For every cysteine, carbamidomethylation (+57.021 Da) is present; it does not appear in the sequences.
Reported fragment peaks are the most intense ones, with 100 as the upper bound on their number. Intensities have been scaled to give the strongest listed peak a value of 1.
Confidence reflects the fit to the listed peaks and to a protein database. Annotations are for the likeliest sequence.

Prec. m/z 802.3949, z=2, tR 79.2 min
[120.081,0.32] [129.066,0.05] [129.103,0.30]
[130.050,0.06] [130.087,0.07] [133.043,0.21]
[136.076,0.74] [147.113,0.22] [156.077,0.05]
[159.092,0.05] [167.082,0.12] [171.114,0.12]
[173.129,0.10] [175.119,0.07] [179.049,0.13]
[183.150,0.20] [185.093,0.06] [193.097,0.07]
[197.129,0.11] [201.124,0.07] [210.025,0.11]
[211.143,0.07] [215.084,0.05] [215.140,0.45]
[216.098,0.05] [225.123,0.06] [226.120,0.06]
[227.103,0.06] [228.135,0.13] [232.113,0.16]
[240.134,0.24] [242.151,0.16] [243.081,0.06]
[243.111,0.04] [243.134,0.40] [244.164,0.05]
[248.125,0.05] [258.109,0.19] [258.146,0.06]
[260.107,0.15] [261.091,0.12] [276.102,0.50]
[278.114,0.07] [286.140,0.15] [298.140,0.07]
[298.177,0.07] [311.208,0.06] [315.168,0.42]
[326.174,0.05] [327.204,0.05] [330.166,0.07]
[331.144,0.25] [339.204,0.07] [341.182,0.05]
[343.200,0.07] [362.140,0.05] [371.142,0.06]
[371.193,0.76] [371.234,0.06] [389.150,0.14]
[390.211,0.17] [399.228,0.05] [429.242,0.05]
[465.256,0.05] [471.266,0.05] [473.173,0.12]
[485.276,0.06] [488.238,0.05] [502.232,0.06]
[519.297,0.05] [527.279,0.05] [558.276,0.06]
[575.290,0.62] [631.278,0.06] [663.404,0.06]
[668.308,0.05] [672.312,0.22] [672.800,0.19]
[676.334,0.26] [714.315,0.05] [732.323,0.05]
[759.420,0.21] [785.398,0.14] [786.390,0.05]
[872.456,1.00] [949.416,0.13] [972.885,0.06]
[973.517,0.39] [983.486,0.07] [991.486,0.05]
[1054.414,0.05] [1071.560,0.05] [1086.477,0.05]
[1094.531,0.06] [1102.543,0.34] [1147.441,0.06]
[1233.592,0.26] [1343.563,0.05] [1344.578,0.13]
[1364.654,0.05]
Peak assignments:
y1 +K 147.11
y5 575.29
y6 +T 676.33
y8 +PV 872.46
y9 +T 973.52
y10 +E 1102.54
y11 +M 1233.59
b2 +LE 243.13
b3 +Q 371.19
b4 +M 502.23
b5 +E 631.28
b6 +T 732.32
y1-H2O 129.10
y1-NH3 130.09
y12-H2O++ 672.31
b2-H2O 225.12
b6-H2O 714.32
a2 215.14
a3 343.20
internal PEA 298.14
internal TPV 298.18
internal MET 362.14
internal EQM 389.15
Interpretation: LEQMETPVTPEAMK
Estimated probability: 0.99
Calculated mass: 1602.7633 Da; Share of listed intensity explained: 41%; Backbone bonds with an ion: 8 of 13; Measured neutral mass: 1602.775 Da; Termini: one end was not made by the enzyme; Residues whose order the peaks leave open: L1-E2, P7-V8, P10-M13

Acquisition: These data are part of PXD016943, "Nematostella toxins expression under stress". Species: Nematostella vectensis. Three female polyps per tube frozen in liquid nitrogen, lysed in 8 M urea/400 mM ammonium bicarbonate, centrifuged, BCA assay; 10 µg protein analysed by LC-MS/MS on Q Exactive Plus, label-free quantification, technical triplicates. Sample conditions: material: whole polyps (3 females pooled); strain: North Carolina population; treatment: control (20 °C, normal conditions). The enzyme used for digestion was trypsin. MS2 fragmentation method: HCD.